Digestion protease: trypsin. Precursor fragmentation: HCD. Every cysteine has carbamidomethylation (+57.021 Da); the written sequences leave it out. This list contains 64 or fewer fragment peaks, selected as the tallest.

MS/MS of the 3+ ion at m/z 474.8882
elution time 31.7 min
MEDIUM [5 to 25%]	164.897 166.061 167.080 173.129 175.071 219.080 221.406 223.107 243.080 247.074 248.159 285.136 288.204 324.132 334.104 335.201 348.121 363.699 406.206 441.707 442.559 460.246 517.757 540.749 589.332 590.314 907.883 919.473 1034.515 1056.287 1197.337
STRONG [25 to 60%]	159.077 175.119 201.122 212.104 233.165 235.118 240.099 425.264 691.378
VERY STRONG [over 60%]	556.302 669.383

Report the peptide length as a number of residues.
Residue count: 11.

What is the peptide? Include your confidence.
EQMDSYLMHLR (very strong)

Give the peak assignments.
m/z 175.12: y1
m/z 219.08: internal MD-CO
m/z 240.10: b2-H2O
m/z 247.07: internal MD
m/z 288.20: y2
m/z 334.10: internal MDS
m/z 335.20: y5 2+
m/z 425.26: y3
m/z 460.25: y7 2+
m/z 517.76: y8 2+
m/z 556.30: y4
m/z 669.38: y5
m/z 919.47: y7
m/z 1034.52: y8

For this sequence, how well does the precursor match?
From the calculated m/z, 474.8883, an error of -0.3 ppm follows.

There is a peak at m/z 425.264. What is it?
Peak m/z 425.264 -> y3: the last 3 residues (HLR), charge 1+.

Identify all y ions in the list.
y1, y2, y3, y4, y5, y7 and y8.